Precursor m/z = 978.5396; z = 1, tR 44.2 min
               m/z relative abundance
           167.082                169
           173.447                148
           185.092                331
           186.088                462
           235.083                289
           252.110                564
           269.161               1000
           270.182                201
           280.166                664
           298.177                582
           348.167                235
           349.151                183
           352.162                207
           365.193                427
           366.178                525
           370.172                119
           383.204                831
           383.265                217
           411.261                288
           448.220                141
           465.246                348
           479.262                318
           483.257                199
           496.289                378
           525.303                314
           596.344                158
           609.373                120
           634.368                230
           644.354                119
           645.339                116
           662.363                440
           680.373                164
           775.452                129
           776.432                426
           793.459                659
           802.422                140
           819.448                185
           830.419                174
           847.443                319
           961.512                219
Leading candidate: GQPSIINHI [almost certain]
Chemical formula: C43H71N13O13
Precursor mass error: +3.0 ppm
Explained intensity: 79%
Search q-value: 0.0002
Residues whose order the peaks leave open: G1-Q2, P3-S4
Annotated peaks:
internal PS-H2O 167.082
internal PS 185.092
b2 186.088
internal NH 252.110
y2 269.161
internal PSI-H2O 280.166
internal PSI 298.177
b4-H2O 352.162
y3-H2O 365.193
b4 370.172
y3 383.204
internal PSII 411.261
b5-H2O 465.246
y4-NH3 479.262
b5 483.257
y4 496.289
internal PSIIN 525.303
b6 596.344
y5 609.373
internal PSIINH 662.363
y7-H2O 775.452
y7-NH3 776.432
y7 793.459
a8 819.448
b8-NH3 830.419
b8 847.443
precursor-NH3 961.512

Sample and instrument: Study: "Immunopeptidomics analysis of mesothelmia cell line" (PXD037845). The sample is from Homo sapiens. Enzyme field: none; sample not digested. These spectra were measured on Orbitrap Fusion.